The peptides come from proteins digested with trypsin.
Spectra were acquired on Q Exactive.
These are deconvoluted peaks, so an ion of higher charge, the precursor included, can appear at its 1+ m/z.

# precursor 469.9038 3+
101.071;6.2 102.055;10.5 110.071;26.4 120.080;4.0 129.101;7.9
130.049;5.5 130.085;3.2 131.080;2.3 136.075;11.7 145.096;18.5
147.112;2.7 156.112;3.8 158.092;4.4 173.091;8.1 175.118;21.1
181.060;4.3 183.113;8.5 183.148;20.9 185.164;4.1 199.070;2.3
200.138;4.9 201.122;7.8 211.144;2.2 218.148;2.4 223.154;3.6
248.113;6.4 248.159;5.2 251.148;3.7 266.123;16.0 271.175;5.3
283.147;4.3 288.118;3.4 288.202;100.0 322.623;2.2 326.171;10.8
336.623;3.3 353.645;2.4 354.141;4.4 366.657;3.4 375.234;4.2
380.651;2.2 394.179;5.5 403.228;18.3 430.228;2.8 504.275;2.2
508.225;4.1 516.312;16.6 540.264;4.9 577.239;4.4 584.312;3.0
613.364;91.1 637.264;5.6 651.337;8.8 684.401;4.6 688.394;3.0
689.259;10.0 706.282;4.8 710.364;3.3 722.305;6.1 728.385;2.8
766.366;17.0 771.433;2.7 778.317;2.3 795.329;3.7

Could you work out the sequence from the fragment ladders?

Precursor m/z 469.9038 at 3+ works out to 1406.690 Da neutral mass.

y ions: C-terminus first, starting mass water plus a proton (19.018):
y1 175.118: +156.100 = R
y2 288.202: +113.084 = L/I
y3 403.228: +115.026 = D
y4 516.312: +113.084 = L/I
y5 613.364: +97.052 = P
y6 684.401: +71.037 = A
y7 771.433: +87.032 = S
Interval from the last y ion to the full peptide (MH+): 636.26 = a gap (residues unknown)

Starting from a proton (1.007), the b series reads from the N-terminus:
b? 266.123: +265.116 = a gap that could be H + Q
b? 394.179: +128.056 = Q
b? 508.225: +114.046 = N
b? 637.264: +129.039 = E
b? 795.329: +158.065 = a gap that could be A + S, or G + T

Combined: [265.116 Da]QNESAPLDLR. These steps give only the mass of each gap. Each L may be isoleucine.

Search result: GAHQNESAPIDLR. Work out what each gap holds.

Gap 265.116 -> GAH (265.117)
Whole peptide: calculated 1406.690 Da, measured 1406.690.

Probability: 99%
Fragment matches: 175.12 is y1; 288.20 is y2; 403.23 is y3; 516.31 is y4; 613.36 is y5; 684.40 is y6; 771.43 is y7; 266.12 is b3; 394.18 is b4; 508.23 is b5; 637.26 is b6; 795.33 is b8; 158.09 is y1-NH3; 271.18 is y2-NH3; 248.11 is b3-H2O; 706.28 is b7-H2O; 353.65 is b7-H2O++; 354.14 is b7-NH3++; 101.07 is a2; 183.15 is internal-PI-CO; 211.14 is internal-PI; 288.12 is internal-ESA; 326.17 is internal-PID; 102.06 is immonium E; 110.07 is immonium H